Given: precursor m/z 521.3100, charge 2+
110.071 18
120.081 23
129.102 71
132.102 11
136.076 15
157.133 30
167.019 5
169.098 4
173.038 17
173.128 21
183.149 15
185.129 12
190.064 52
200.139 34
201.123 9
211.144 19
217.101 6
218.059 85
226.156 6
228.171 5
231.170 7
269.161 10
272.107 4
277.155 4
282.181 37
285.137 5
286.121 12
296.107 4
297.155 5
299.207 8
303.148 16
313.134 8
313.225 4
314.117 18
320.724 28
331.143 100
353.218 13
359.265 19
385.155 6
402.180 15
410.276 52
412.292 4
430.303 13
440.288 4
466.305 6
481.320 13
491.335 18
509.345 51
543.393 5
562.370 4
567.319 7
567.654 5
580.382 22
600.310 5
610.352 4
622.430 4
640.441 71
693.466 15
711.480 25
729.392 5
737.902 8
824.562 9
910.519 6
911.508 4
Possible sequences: {"NCLAPLAKVI": 0.99}
Modifications: none
Theoretical neutral mass: 1040.6052 Da
Intensity explained: 69%
Backbone bonds with an ion: 8 of 9
Peak assignments:
- 331.143: b3
- 218.059: b2
- 640.441: y6
- 410.276: internal PLAK
- 190.064: a2
- 509.345: internal PLAKV
- 282.181: internal LAP
- 200.139: internal AK
- 157.133: internal LA-CO
- 320.724: y6²⁺
- 711.480: y7
- 211.144: internal PL
- 359.265: y3
- 314.117: b3-NH3
- 303.148: a3
- 402.180: b4
- 183.149: internal PL-CO
- 353.218: internal APLA
- 430.303: y4
- 185.129: internal LA
- 132.102: y1
- 824.562: y8
- 313.134: b3-H2O
- 299.207: internal AKV
- 231.170: y2
- 385.155: b4-NH3
- 217.101: internal CL
- 910.519: b9
- 543.393: y5
- 228.171: internal KV
- 169.098: internal AP
- 412.292: y4-H2O
- 313.225: internal LAK

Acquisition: Species listed for the study: Escherichia coli and Homo sapiens. Sample conditions: strain: A549; material: cells. Measurement was carried out with no protease digestion. Run on Orbitrap Exploris 480, fragmented with HCD.